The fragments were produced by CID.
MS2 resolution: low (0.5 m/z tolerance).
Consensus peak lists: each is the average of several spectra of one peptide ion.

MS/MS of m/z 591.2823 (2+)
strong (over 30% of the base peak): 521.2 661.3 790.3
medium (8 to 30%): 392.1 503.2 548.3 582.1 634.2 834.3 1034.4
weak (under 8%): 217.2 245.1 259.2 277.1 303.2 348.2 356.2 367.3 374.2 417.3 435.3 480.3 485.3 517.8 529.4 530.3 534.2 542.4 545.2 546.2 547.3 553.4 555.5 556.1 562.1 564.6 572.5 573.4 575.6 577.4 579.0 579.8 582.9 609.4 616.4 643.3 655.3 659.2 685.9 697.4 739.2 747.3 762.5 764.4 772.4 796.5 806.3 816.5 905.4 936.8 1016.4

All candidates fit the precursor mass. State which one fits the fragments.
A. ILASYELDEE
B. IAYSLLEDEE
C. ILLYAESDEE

B, peptide IAYSLLEDEE.

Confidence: very strong, 99%
Peak annotations:
m/z 277.1: y2
m/z 348.2: b3
m/z 392.1: y3
m/z 435.3: b4
m/z 503.2: y4-H2O
m/z 521.2: y4
m/z 530.3: b5-H2O
m/z 548.3: b5
m/z 582.1: parent-H2O++
m/z 634.2: y5
m/z 643.3: b6-H2O
m/z 661.3: b6
m/z 747.3: y6
m/z 772.4: b7-H2O
m/z 790.3: b7
m/z 834.3: y7
m/z 905.4: b8
m/z 1016.4: b9-H2O
m/z 1034.4: b9